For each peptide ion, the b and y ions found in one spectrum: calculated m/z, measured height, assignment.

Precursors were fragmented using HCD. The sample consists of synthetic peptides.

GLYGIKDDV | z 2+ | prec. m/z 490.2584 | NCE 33
BEGIN PEAKS
[118.086,13%] = y_1,
[171.113,33%] = b_2,
[233.113,4%] = y_2,
[334.176,12%] = b_3,
[348.140,1%] = y_3,
[391.198,10%] = b_4,
[405.206,9%] = y_7++,
[431.719,2%] = b_8++,
[476.235,100%] = y_4,
[504.282,1%] = b_5,
[589.319,29%] = y_5,
[646.341,96%] = y_6,
[747.404,2%] = b_7,
[809.404,53%] = y_7,
[862.430,11%] = b_8
END PEAKS

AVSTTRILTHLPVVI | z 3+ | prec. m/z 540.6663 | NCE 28
BEGIN PEAKS
[132.102,40%] = y_1,
[171.113,12%] = b_2,
[231.170,12%] = y_2,
[427.292,7%] = y_4,
[540.812,32%] = b_10++,
[597.354,49%] = b_11++,
[645.880,19%] = b_12++,
[681.927,11%] = y_12++,
[695.414,100%] = b_13++,
[725.443,47%] = y_13++,
[744.948,49%] = b_14++,
[842.509,2%] = b_8,
[943.557,3%] = b_9,
[1080.616,3%] = b_10,
[1193.700,10%] = b_11
END PEAKS

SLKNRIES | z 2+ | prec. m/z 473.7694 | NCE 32
BEGIN PEAKS
[106.050,4%] = y_1,
[201.123,9%] = b_2,
[300.185,9%] = b_5++,
[356.727,4%] = b_6++,
[373.711,37%] = y_6++,
[421.248,11%] = b_7++,
[430.253,18%] = y_7++,
[504.278,4%] = y_4,
[599.362,8%] = b_5,
[618.321,64%] = y_5,
[712.446,2%] = b_6,
[746.416,100%] = y_6,
[841.489,2%] = b_7,
[859.500,3%] = y_7
END PEAKS

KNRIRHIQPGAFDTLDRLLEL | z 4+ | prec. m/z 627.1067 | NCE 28
BEGIN PEAKS
[132.102,30%] = y_1,
[261.145,4%] = y_2,
[400.907,4%] = b_10+++,
[424.586,4%] = b_11+++,
[511.951,10%] = b_13+++,
[523.820,5%] = b_8++,
[545.634,7%] = b_14+++,
[600.857,3%] = b_10++,
[621.671,3%] = b_16+++,
[636.376,20%] = b_11++,
[673.705,15%] = b_17+++,
[709.910,11%] = b_12++,
[711.399,20%] = b_18+++,
[749.094,76%] = b_19+++,
[758.441,20%] = y_6,
[767.423,24%] = b_13++,
[792.108,100%] = b_20+++,
[793.108,26%] = y_20+++,
[817.947,13%] = b_14++,
[871.525,7%] = y_7,
[972.572,3%] = y_8
END PEAKS

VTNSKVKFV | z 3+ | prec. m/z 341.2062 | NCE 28
BEGIN PEAKS
[118.086,38%] = y_1,
[201.123,7%] = b_2,
[265.155,69%] = y_2,
[310.710,6%] = y_5++,
[354.226,12%] = y_6++,
[393.250,46%] = y_3,
[411.248,42%] = y_7++,
[452.766,22%] = b_8++,
[461.771,100%] = y_8++,
[492.318,33%] = y_4,
[530.293,51%] = b_5,
[620.413,27%] = y_5,
[707.445,66%] = y_6,
[821.488,17%] = y_7
END PEAKS

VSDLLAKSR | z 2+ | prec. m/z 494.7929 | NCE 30
BEGIN PEAKS
[175.119,10%] = y_1,
[187.108,19%] = b_2,
[262.151,11%] = y_2,
[287.687,5%] = y_5++,
[302.135,43%] = b_3,
[344.229,24%] = y_6++,
[390.246,21%] = y_3,
[401.743,33%] = y_7++,
[415.219,16%] = b_4,
[445.259,100%] = y_8++,
[461.283,83%] = y_4,
[528.303,4%] = b_5,
[574.367,68%] = y_5,
[599.340,2%] = b_6,
[687.451,22%] = y_6,
[802.478,44%] = y_7,
[889.510,36%] = y_8
END PEAKS

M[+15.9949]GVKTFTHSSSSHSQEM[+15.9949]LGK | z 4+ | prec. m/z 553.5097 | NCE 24
BEGIN PEAKS
[404.697,25%] = y_7++,
[459.729,38%] = b_8++,
[468.551,25%] = b_13+++,
[477.549,25%] = y_13+++,
[497.561,12%] = b_14+++,
[503.245,12%] = b_9++,
[540.247,12%] = b_15+++,
[603.775,25%] = y_11++,
[632.273,25%] = b_17+++,
[636.635,25%] = y_17+++,
[647.291,100%] = y_12++,
[688.665,12%] = y_19+++,
[688.975,25%] = b_19+++,
[702.322,12%] = b_13++,
[715.820,25%] = y_13++,
[808.387,25%] = y_7
END PEAKS

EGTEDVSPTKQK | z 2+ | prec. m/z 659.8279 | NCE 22
BEGIN PEAKS
[147.113,15%] = y_1,
[187.071,2%] = b_2,
[275.171,22%] = y_2,
[288.119,4%] = b_3,
[403.266,3%] = y_3,
[417.162,14%] = b_4,
[516.272,11%] = y_9++,
[532.189,36%] = b_5,
[566.796,26%] = y_10++,
[595.307,62%] = y_11++,
[601.367,46%] = y_5,
[631.257,19%] = b_6,
[688.399,100%] = y_6,
[718.289,18%] = b_7,
[787.467,56%] = y_7,
[902.494,37%] = y_8,
[1031.537,13%] = y_9,
[1044.484,13%] = b_10,
[1172.543,16%] = b_11
END PEAKS

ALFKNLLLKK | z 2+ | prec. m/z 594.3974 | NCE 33
BEGIN PEAKS
[147.113,95%] = y_1,
[185.128,53%] = b_2,
[275.208,65%] = y_2,
[332.197,9%] = b_3,
[388.292,28%] = y_3,
[428.803,25%] = y_7++,
[501.376,17%] = y_4,
[502.337,100%] = y_8++,
[558.879,22%] = y_9++,
[614.460,16%] = y_5,
[687.419,39%] = b_6,
[728.503,70%] = y_6,
[800.503,45%] = b_7,
[856.598,78%] = y_7,
[913.587,38%] = b_8,
[1003.666,84%] = y_8
END PEAKS

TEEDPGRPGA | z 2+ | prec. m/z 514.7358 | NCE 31
BEGIN PEAKS
[231.098,41%] = b_2,
[244.129,8%] = y_3,
[277.656,10%] = y_6++,
[360.140,5%] = b_3,
[457.252,4%] = y_5,
[475.167,4%] = b_4,
[554.305,100%] = y_6,
[669.331,16%] = y_7,
[785.342,4%] = b_7,
[798.374,36%] = y_8,
[927.417,2%] = y_9
END PEAKS

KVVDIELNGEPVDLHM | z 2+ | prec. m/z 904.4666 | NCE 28
BEGIN PEAKS
[228.171,14%] = b_2,
[287.117,98%] = y_2,
[327.239,23%] = b_3,
[400.201,54%] = y_3,
[442.266,34%] = b_4,
[515.228,24%] = y_4,
[555.350,37%] = b_5,
[684.393,25%] = b_6,
[711.349,100%] = y_6,
[797.477,34%] = b_7,
[829.941,45%] = b_15++,
[840.419,10%] = y_15++,
[897.413,42%] = y_8,
[911.520,16%] = b_8,
[968.541,7%] = b_9,
[1011.456,37%] = y_9,
[1097.584,53%] = b_10,
[1124.541,35%] = y_10,
[1253.583,32%] = y_11,
[1293.705,8%] = b_12,
[1366.667,14%] = y_12,
[1408.732,19%] = b_13,
[1481.694,11%] = y_13,
[1521.816,14%] = b_14,
[1580.762,9%] = y_14
END PEAKS

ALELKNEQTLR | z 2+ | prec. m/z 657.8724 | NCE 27
BEGIN PEAKS
[175.119,14%] = y_1,
[185.128,50%] = b_2,
[288.203,6%] = y_2,
[314.171,76%] = b_3,
[389.251,8%] = y_3,
[427.255,20%] = b_4,
[444.749,19%] = y_7++,
[501.291,62%] = y_8++,
[517.309,16%] = y_4,
[555.350,4%] = b_5,
[565.812,53%] = y_9++,
[622.354,24%] = y_10++,
[646.352,22%] = y_5,
[669.393,8%] = b_6,
[760.395,100%] = y_6,
[798.436,5%] = b_7,
[888.490,61%] = y_7,
[926.494,3%] = b_8,
[1001.574,27%] = y_8,
[1027.542,2%] = b_9,
[1130.616,21%] = y_9,
[1140.626,3%] = b_10
END PEAKS